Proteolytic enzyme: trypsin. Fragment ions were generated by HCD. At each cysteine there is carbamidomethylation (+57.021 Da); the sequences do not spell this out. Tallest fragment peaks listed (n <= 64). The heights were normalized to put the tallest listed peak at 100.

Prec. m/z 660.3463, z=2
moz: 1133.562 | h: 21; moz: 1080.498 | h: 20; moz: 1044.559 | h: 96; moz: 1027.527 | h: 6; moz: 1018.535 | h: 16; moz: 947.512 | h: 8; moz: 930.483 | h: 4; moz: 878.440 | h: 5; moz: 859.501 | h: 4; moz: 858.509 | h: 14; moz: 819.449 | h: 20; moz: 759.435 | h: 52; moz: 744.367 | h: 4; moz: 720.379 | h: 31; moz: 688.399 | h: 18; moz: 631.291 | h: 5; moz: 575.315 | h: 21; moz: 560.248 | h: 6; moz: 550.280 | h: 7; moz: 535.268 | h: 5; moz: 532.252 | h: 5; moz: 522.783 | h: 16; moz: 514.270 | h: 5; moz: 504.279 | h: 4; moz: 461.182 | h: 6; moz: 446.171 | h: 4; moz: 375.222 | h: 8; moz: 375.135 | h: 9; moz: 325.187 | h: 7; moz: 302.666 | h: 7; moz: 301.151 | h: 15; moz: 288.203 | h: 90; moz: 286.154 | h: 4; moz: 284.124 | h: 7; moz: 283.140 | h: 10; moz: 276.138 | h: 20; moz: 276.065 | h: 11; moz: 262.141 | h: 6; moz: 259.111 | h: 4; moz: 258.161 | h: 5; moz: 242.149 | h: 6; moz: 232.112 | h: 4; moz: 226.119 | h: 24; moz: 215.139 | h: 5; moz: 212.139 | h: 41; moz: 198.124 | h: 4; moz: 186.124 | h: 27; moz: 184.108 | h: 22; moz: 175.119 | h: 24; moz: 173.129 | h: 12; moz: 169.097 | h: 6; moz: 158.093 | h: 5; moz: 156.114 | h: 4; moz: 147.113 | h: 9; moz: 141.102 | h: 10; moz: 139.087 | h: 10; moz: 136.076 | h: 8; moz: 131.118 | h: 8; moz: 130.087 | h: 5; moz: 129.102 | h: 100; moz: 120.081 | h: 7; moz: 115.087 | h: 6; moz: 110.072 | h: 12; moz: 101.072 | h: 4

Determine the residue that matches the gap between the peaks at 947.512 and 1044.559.
Delta = 97.047; match: proline (P) (residue mass 97.053).

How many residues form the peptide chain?
Length: 12 residues.

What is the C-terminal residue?
Residue: arginine (R).

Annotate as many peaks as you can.
y1 +R: 175.119
y7: 720.379
y8 +V: 819.449
y9 +Q: 947.512
y10 +P: 1044.559
y10(2+): 522.783
b2 +M(ox)K: 276.138
y1-17: 158.093
y9-17: 930.483
y10-17: 1027.527
y10-17(2+): 514.270
b2-64: 212.139
b2-17: 259.111
int PQV: 325.187
Q immonium: 101.072
F immonium: 120.081

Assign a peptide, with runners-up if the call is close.
M(ox)KPQVGINGFGR (0.95)
Probable co-eluting peptide: GKDCVAIATDLR [z=2] - b2 186.124, y2 288.203, b3 301.151, b4 461.182, y4 504.279, b5 560.248, y5 575.315, b6 631.291, y6 688.399, b7 744.367, y7 759.435, y8 858.509, y9 1018.535, y10 1133.562